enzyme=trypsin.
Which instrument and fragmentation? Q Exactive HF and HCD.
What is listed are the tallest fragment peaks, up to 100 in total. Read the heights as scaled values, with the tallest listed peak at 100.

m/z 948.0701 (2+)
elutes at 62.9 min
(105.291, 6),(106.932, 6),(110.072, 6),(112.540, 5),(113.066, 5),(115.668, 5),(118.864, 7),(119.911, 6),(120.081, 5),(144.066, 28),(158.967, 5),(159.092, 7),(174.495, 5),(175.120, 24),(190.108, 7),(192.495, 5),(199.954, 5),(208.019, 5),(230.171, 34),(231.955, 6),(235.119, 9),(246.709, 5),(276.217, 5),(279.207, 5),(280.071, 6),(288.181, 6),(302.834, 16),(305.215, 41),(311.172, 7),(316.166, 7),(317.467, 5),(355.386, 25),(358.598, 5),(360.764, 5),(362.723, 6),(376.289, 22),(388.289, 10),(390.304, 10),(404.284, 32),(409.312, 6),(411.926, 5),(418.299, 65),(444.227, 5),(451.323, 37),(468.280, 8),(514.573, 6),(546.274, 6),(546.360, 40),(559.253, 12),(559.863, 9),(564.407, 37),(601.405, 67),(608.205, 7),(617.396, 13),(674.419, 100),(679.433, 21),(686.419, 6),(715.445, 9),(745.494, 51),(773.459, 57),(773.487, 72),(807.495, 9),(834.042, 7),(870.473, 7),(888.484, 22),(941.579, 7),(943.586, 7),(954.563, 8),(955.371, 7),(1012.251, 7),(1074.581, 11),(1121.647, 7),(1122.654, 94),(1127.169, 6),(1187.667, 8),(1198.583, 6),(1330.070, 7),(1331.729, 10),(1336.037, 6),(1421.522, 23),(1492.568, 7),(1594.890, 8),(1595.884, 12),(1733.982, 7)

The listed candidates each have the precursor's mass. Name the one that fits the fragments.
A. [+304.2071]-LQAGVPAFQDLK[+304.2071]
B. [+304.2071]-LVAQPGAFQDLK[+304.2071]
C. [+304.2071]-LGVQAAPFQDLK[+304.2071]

A, peptide [+304.2071]-LQAGVPAFQDLK[+304.2071]. Matched b and y ions stand at 13 for A, 8 for B and 10 for C.

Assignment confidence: 99%
Annotated peaks: 451.32 is y1; 564.41 is y2; 679.43 is y3; 807.50 is y4; 954.56 is y5; 1122.65 is y7; 418.30 is b1; 546.36 is b2; 617.40 is b3; 674.42 is b4; 773.49 is b5; 941.58 is b7; 1331.73 is b10; 390.30 is a1; 745.49 is a5; 316.17 is internal-PAF; 444.23 is internal-PAFQ; 559.25 is internal-PAFQD; 120.08 is imm F; 305.22 is intact tag